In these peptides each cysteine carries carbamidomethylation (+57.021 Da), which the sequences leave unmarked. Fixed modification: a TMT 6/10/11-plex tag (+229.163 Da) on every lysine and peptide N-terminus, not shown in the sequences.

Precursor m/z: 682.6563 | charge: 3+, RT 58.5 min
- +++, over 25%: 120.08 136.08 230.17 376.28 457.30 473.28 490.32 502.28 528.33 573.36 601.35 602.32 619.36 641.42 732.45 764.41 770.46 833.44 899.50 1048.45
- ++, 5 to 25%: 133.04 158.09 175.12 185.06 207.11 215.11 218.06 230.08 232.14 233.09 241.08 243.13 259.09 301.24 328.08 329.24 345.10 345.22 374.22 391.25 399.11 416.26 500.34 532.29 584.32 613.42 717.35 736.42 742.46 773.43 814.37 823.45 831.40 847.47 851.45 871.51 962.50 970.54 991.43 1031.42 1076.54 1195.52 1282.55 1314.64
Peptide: SGQVYSFGCNDEGALGR [secure]
PTMs: only the fixed ones | Formula: C83[13C]4H133N24[15N]O30S | Theoretical neutral mass: 2044.9475 Da | Precursor mass error: -0.2 ppm | Matched intensity: 55% | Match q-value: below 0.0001 | Species: Homo sapiens | Precursor neutral mass: 2044.947 Da
Explained peaks: y1+ at 175.12 | y2+ at 232.14 | y3+ at 345.22 | y4+ at 416.26 | y5+ at 473.28 | y6+ at 602.32 | y7+ at 717.35 | y8+ at 831.40 | y9+ at 991.43 | y10+ at 1048.45 | y11+ at 1195.52 | y12+ at 1282.55 | b2+ at 374.22 | b3+ at 502.28 | b4+ at 601.35 | b5+ at 764.41 | b6+ at 851.45 | y1-NH3+ at 158.09 | y2-NH3+ at 215.11 | y8-NH3+ at 814.37 | y10-NH3+ at 1031.42 | b6-H2O+ at 833.44 | a4+ at 573.36 | a5+ at 736.42 | a6+ at 823.45 | internal-GC at 218.06 | internal-ND at 230.08 | F immonium at 120.08 | C(cam) immonium at 133.04 | Y immonium at 136.08 | cleaved tag at 230.17

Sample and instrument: Source organism: Homo sapiens. The study asks how N-glycosylation and ER quality control factors limit plasma membrane trafficking of PMP22 and its Charcot-Marie-Tooth disease variants. Myc-tagged wild type, glycosylation-deficient N41Q and unstable L16P PMP22 were expressed in HEK293 cells and co-immunoprecipitated with anti-myc beads; interacting proteins were quantified by TMT 6-plex against mock (untagged) controls. HEK293 cells transfected with myc-PMP22 variants; anti-myc co-IP from CHAPS lysates, chloroform/methanol precipitation, trypsin digestion, TMT 6-plex labelling; MudPIT LC-MS/MS on Q Exactive HF or Exploris 480, DDA HCD. The sample: strain: HEK293; material: cell lysate; treatment: anti-myc co-immunoprecipitation (PMP22 bait); extract: anti-myc immunoprecipitate; method: TMT 6-plex, MudPIT LC-MS/MS. Enzymatic digestion was performed using trypsin. MS2 fragmentation method: HCD.